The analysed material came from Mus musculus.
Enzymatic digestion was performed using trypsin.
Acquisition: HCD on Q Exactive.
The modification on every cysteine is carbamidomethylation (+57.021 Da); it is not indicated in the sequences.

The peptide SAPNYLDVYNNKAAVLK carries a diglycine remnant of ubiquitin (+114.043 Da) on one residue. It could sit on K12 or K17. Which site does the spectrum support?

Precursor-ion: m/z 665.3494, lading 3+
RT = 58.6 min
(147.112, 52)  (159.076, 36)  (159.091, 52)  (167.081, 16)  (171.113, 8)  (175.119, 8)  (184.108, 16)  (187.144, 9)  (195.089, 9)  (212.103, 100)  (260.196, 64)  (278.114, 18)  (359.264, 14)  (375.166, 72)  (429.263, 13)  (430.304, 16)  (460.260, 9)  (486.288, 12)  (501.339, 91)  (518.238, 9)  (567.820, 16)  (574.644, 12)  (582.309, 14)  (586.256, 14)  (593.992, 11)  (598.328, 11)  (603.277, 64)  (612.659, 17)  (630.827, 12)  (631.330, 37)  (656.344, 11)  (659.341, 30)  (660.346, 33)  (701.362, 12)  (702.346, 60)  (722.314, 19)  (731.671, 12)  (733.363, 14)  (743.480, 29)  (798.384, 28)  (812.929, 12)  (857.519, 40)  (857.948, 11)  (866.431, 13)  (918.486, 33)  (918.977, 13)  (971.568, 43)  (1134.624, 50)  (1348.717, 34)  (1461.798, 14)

The modification lies on K12, hence SAPNYLDVYNNK[+114.0429]AAVLK. Modification at K12 explains y1+ at 147.112, y2+ at 260.196 and y5+ at 501.339; modification at K17 does not.

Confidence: very strong
Ions assigned: 147.112 is y1+; 260.196 is y2+; 359.264 is y3+; 430.304 is y4+; 501.339 is y5+; 743.480 is y6+; 857.519 is y7+; 429.263 is y7++; 971.568 is y8+; 486.288 is y8++; 1134.624 is y9+; 567.820 is y9++; 1348.717 is y11+; 1461.798 is y12+; 812.929 is y13++; 918.486 is y15++; 612.659 is y15+++; 159.076 is b2+; 659.341 is p-H2O+++; 171.113 is int. AV; 184.108 is int. PN-CO; 212.103 is int. PN; 278.114 is int. NY; 375.166 is int. PNY; 603.277 is int. PNYLD; 702.346 is int. PNYLDV